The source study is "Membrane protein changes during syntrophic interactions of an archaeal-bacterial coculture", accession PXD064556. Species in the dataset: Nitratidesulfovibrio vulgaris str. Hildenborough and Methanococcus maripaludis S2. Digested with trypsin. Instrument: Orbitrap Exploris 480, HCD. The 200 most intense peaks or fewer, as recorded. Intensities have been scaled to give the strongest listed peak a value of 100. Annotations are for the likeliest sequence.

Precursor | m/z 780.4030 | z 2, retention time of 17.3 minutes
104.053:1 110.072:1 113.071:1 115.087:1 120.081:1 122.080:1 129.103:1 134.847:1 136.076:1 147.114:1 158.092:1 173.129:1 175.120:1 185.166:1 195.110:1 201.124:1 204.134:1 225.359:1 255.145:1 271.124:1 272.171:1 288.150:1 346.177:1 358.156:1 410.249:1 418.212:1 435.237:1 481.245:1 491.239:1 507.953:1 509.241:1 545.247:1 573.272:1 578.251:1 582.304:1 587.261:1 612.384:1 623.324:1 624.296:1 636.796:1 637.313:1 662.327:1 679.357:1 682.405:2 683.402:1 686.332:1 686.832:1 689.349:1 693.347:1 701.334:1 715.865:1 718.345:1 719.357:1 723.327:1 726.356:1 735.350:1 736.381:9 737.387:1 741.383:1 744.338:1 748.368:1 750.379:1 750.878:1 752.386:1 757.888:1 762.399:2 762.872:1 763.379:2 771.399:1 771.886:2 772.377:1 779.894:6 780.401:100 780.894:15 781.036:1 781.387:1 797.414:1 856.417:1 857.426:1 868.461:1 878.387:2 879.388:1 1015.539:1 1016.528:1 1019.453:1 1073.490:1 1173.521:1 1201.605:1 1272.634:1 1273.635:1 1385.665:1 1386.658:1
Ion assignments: y1 +R = 175.120, y6 = 682.405, y7 +D = 797.414, y8 +A = 868.461, y9 +F = 1015.539, y11 +GE = 1201.605, y12 +A = 1272.634, b2 +MR = 288.150, b5 +AGE = 545.247, b8 +FAD = 878.387, b11 +GTH = 1173.521, b11++ = 587.261, b12++ +V = 636.796, b13 +L = 1385.665, b13++ = 693.347, y1-NH3 = 158.092, b2-NH3 = 271.124, b11-H2O++ = 578.251, prec-H2O++ = 771.399, prec-NH3++ = 771.886, Imm-M = 104.053, Imm-H = 110.072, Imm-F = 120.081, b8 13C = 879.388, y12 13C = 1273.635, b13 13C = 1386.658
Suggested sequence: MRAGEFADGTHVLR (90%)
Mods: none | Monoisotopic mass: 1558.7674 Da | Intensity explained: 8% | Cleavages seen: 9 of 13 | From protein: Glutamine--tRNA ligase (glnS, Q727A5) | Protein's organism: Nitratidesulfovibrio vulgaris | Residues the ladder does not order: M1-R2, G4-E5, G9-H11